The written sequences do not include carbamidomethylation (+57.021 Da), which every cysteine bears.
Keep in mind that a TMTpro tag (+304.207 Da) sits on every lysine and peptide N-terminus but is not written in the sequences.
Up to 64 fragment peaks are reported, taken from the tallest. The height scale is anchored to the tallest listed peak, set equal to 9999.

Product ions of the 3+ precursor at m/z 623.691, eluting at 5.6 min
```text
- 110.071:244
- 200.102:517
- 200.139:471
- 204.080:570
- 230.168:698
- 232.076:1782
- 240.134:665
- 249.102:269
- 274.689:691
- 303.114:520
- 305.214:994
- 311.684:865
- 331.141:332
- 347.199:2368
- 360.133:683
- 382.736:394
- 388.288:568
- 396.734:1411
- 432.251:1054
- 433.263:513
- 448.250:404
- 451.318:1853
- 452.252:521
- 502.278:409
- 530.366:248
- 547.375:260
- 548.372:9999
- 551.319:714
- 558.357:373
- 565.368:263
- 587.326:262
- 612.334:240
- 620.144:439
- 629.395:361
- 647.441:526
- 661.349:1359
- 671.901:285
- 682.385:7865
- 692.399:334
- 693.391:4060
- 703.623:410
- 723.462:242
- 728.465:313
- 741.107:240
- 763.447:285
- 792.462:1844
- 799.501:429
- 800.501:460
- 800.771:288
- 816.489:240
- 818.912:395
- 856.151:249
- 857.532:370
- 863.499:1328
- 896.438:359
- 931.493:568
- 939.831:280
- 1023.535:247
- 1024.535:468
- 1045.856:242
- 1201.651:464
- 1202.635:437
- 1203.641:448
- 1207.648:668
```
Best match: M(ox)VAAVACAQVPK (confident)
Elemental formula: C69[13C]14H143N17[15N]4O22S2
Theoretical neutral mass: 1868.0509 Da
Bonds covered: 9 of 11
Protein match: Methylcrotonoyl-CoA carboxylase beta chain, mitochondrial (MCCC2, Q9HCC0)
Position in protein: 425-436
Protein's organism: Homo sapiens
Order not fixed by the main ion series: A8-Q9
Explained peaks: y(2)++ = 274.69; int. ACA = 303.11; intact tag = 305.21; int. VAC = 331.14; int. CAQ = 360.13; y(1)+ = 451.32; b(1)+ = 452.25; y(2)-H2O+ = 530.37; y(2)+ = 548.37; b(2)+ = 551.32; b(3)-CH4SO+ = 558.36; b(4)-CH4SO+ = 629.40; y(3)+ = 647.44; b(4)+ = 693.39; b(5)-CH4SO+ = 728.47; b(5)+ = 792.46; b(6)-CH4SO+ = 799.50; b(6)+ = 863.50; b(7)+ = 1023.54

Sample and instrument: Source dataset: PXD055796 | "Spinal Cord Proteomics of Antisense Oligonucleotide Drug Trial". The sample is from Homo sapiens. Peptides were generated by digestion with trypsin. Fragmentation by HCD; spectra measured on Orbitrap Astral.